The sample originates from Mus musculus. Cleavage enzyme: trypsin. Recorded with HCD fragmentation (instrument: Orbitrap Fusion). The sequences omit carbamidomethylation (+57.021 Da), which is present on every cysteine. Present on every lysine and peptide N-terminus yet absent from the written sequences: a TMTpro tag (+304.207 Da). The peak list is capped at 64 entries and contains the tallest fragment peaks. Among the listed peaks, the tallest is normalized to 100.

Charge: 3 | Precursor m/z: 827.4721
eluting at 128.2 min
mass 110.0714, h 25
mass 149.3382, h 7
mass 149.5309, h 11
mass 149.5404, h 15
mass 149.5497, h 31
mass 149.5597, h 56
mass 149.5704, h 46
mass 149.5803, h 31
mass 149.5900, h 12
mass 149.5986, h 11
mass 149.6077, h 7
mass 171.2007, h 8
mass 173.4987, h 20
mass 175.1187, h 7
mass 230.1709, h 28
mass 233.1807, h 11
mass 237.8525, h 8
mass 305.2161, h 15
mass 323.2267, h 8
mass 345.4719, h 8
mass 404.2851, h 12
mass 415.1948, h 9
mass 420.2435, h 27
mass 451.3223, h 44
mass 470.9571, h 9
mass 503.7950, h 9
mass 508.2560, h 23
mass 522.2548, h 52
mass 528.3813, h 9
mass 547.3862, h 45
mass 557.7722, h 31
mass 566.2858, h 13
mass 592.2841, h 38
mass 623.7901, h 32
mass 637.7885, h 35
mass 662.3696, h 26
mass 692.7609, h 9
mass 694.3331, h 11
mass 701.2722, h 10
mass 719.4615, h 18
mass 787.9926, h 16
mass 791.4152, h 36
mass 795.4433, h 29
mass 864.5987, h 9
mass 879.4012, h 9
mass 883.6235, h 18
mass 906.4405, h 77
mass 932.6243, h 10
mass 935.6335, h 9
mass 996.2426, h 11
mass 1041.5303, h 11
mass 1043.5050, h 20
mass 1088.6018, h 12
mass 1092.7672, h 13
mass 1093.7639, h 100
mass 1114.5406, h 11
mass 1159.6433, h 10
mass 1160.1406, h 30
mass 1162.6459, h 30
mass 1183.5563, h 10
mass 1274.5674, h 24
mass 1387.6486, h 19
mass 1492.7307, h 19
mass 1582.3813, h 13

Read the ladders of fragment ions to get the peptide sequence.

The neutral mass of the precursor (m/z 827.4721, 3+) is 2479.394 Da.

We read the y series from the C-terminus, starting from water plus a proton (19.018):
y1 451.3223: +432.3045 = K(+304.21)
y2 883.6235: +432.3012 = K(+304.21)
y4 1093.7639: +210.1404 = possibly L/I + P
Step from the last y ion to MH+: 1386.64 = an unread stretch

The b ladder begins at 1.007 (a proton) and is read from the N-terminus:
b1 420.2435: +419.2362 = D with the terminal +304.21
b3 662.3696: +242.1261 = possibly E + L/I
b4 791.4152: +129.0456 = E
b5 906.4405: +115.0253 = D
b6 1043.5050: +137.0645 = H
b7 1114.5406: +71.0356 = A
b8 1274.5674: +160.0268 = C(+57.02)
b9 1387.6486: +113.0812 = L/I

Result: D{242.1261}EDHACL{210.1404}KK, incomplete where a mass is shown. I and L are not distinguished.

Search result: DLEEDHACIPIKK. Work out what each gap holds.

242.1261 = LE (calculated 242.127)
210.1404 = PI (calculated 210.137)
The whole peptide comes to 2479.393 Da, against 2479.394 measured.

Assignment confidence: confident
Peak labels:
* 451.3223 = y1
* 883.6235 = y2
* 1093.7639 = y4
* 547.3862 = y4++
* 719.4615 = y7++
* 787.9926 = y8++
* 420.2435 = b1
* 662.3696 = b3
* 791.4152 = b4
* 906.4405 = b5
* 1043.5050 = b6
* 522.2548 = b6++
* 1114.5406 = b7
* 557.7722 = b7++
* 1274.5674 = b8
* 637.7885 = b8++
* 1387.6486 = b9
* 694.3331 = b9++
* 110.0714 = H immonium
* 305.2161 = cleaved tag